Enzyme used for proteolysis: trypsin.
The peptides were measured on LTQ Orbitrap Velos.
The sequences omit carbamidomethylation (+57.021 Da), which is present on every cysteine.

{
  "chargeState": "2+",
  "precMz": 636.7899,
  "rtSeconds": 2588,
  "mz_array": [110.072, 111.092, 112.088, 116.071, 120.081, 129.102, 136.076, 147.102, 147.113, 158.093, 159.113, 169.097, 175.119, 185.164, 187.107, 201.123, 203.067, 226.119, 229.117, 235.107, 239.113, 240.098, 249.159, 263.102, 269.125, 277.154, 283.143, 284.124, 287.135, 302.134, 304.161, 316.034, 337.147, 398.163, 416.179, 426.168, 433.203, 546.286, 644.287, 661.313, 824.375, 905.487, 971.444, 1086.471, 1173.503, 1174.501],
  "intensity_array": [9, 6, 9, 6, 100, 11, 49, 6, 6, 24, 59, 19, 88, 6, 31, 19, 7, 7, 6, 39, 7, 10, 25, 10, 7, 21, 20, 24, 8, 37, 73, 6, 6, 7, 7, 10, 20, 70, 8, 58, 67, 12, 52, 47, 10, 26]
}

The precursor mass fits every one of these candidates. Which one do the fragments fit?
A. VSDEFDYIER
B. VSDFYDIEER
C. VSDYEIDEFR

B - VSDFYDIEER. Matched fragment ions of the b and y series: 7 for A, 11 for B and 6 for C.

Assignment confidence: confident
Fragment ions:
* 112.088 = immonium R-NH3
* 120.081 = immonium F
* 136.076 = immonium Y
* 158.093 = y1-NH3
* 159.113 = a2
* 169.097 = b2-H2O
* 175.119 = y1
* 187.107 = b2
* 201.123 = int. DI-CO
* 203.067 = int. SD
* 229.117 = int. DI
* 235.107 = int. DF-CO
* 263.102 = int. DF
* 284.124 = b3-H2O
* 287.135 = y2-NH3
* 302.134 = b3
* 304.161 = y2
* 416.179 = y3-NH3
* 426.168 = int. DFY
* 433.203 = y3
* 546.286 = y4
* 644.287 = y5-NH3
* 661.313 = y5
* 824.375 = y6
* 971.444 = y7
* 1086.471 = y8
* 1173.503 = y9